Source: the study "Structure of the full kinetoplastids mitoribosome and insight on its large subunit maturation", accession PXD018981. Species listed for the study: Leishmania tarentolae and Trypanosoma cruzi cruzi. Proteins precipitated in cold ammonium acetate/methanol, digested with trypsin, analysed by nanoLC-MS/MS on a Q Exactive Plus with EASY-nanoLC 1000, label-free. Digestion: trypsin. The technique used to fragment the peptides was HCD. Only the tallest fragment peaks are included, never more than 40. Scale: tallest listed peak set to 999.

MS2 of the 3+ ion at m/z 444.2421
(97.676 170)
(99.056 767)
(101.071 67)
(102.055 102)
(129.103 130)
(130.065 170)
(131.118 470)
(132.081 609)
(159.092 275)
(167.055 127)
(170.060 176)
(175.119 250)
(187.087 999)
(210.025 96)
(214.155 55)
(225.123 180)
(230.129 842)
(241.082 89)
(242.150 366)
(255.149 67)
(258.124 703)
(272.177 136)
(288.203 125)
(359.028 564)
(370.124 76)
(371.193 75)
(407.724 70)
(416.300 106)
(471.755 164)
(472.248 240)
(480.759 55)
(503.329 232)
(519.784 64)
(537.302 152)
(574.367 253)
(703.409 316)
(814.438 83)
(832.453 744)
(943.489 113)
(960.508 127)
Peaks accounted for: 101.071 = immonium Q | 102.055 = immonium E | 159.092 = immonium W | 175.119 = y1 | 214.155 = int. LQ-CO | 230.129 = a2 | 242.150 = int. LQ | 258.124 = b2 | 288.203 = y2 | 371.193 = int. LQE | 407.724 = y7-H2O 2+ | 416.300 = y3 | 471.755 = y8-H2O 2+ | 472.248 = y8-NH3 2+ | 480.759 = y8 2+ | 503.329 = y4 | 537.302 = y9 2+ | 574.367 = y5 | 703.409 = y6 | 814.438 = y7-H2O | 832.453 = y7 | 943.489 = y8-NH3 | 960.508 = y8
Proposed peptide: AWLQEEASKLR (secure, 99%)
Modifications: none | Theoretical neutral mass: 1329.7041 Da | Matched intensity: 53% | Bond coverage: 9 of 10 | Protein: Uncharacterized protein (LtaPh_3032500, A0A640KPI4) | Location: 248-258 | Taxon: Leishmania tarentolae | Neutral mass: 1329.704 Da | Residues the ladder does not order: A1-W2